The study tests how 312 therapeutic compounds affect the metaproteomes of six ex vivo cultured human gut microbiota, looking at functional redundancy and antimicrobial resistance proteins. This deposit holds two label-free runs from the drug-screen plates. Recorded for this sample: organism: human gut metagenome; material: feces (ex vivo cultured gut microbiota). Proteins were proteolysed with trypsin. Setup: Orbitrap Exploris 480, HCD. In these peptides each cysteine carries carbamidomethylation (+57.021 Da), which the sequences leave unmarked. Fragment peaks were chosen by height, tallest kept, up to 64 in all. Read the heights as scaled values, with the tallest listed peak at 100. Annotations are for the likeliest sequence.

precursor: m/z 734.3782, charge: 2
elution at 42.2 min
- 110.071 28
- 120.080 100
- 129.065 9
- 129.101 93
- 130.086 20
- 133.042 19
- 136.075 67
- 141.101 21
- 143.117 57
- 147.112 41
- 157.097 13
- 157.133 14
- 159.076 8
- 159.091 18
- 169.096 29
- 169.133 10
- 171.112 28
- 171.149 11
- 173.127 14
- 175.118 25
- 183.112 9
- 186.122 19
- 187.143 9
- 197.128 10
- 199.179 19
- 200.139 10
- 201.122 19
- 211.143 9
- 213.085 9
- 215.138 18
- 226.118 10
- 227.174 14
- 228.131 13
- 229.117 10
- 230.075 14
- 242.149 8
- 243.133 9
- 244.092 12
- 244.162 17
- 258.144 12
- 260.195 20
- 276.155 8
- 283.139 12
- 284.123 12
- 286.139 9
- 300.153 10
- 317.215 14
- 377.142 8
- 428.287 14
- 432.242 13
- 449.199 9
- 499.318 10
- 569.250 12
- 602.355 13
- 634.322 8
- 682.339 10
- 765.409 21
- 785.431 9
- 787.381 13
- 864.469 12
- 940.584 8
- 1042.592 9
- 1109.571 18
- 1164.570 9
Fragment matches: y2+ +KL at 260.195; y3+ +G at 317.215; y4+ +N[Deamidated] at 432.242; y6+ +GI at 602.355; y7+ +Y at 765.409; y8+ +V at 864.469; y11+ +NDA at 1164.570; b2+ +VG at 157.097; a2+ at 129.101; int DAV at 286.139; int FND at 377.142; int DAVY at 449.199; imm F at 120.080; imm Y at 136.075
Sequences that fit:
- VGFNDAVYGIN[Deamidated]GKL: 95%
Mods: deamidation on N11
Molecular formula: C67H102N16O21
Share of listed intensity explained: 35%
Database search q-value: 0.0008
Precursor neutral mass: 1466.742 Da